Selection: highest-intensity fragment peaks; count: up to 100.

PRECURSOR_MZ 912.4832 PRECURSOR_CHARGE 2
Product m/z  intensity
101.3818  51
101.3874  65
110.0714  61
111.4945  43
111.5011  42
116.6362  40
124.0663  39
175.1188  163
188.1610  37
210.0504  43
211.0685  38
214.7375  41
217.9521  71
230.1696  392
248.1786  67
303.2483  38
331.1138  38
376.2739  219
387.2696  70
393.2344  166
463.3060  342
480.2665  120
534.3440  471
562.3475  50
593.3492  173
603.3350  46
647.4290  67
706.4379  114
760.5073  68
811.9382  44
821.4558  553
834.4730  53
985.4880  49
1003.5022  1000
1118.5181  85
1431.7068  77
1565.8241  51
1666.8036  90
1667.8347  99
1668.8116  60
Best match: [+229.1629]-YSLIDPSSESEVIR
Certainty: 0.99
Elemental formula: C77[13C]4H131N18[15N]O28 | Matched intensity: 56% | Protein's organism: Gallus gallus | Observed mass: 1822.952 Da
Fragment ions: y1 at 175.1188; y3 at 387.2696; y5 at 603.3350; y9 at 1003.5022; y10 at 1118.5181; y13 at 1431.7068; b1 at 393.2344; b2 at 480.2665; b3 at 593.3492; b4 at 706.4379; b5 at 821.4558; y9-18 at 985.4880; intact tag at 230.1696

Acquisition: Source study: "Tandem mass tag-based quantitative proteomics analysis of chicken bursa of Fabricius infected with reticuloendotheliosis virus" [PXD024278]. The sample derives from Gallus gallus. Recorded for this sample: strain: specific-pathogen-free chicken; material: bursa of Fabricius; fraction: 5. The peptides result from digestion with trypsin. MS instrument: Q Exactive Plus | fragmentation: HCD.